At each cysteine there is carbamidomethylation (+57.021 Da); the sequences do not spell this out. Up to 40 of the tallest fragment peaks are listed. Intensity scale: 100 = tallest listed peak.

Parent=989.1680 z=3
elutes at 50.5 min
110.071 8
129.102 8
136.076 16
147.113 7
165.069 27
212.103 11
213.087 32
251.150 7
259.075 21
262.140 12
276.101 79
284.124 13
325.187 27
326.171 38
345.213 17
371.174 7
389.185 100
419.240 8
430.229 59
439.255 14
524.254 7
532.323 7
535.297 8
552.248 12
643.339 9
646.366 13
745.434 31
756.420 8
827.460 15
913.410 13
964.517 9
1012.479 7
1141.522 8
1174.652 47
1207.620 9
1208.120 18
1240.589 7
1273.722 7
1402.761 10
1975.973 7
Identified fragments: y1 +K (147.113), y2 +D (262.140), y4 +PA (430.229), y6 +NV (643.339), y7 +I (756.420), y8 +A (827.460), y9 +H (964.517), y11 +PI (1174.652), y12 +V (1273.722), y13 +E (1402.761), y18 (1975.973), y22²⁺ (1207.620), b2 +M(+15.99)Q (276.101), b3 +L (389.185), b4 +Y (552.248), y1-H2O (129.102), b2-CH4SO (212.103), b2-NH3 (259.075), b3-CH4SO (325.187), b3-H2O (371.174), a4 (524.254), PD internal (213.087), IH internal (251.150), PAD internal (284.124), PDI internal (326.171), PIHA internal (419.240), PDIL internal (439.255), PIHAI internal (532.323), PIHAIN internal (646.366), Imm-H (110.071), Imm-Y (136.076), y22²⁺ 13C (1208.120)
Best match: M(+15.99)QLYPDILTEEDVEVPIHAINVPADK (99%)
Mods: oxidation on M1
Elemental formula: C132H209N31O44S
Theoretical neutral mass: 2964.4790 Da
Precursor mass error: +1.1 ppm

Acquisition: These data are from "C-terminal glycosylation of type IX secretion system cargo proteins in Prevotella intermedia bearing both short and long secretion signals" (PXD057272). Taxon: Prevotella intermedia ATCC 25611 = DSM 20706. Experimental condition: strain: ATCC 25611; medium: brain-heart infusion and tryptic soy broth with hemin, vitamin K and cysteine; time: 24 h growth. Proteins were digested with trypsin. MS used: Orbitrap Fusion Lumos.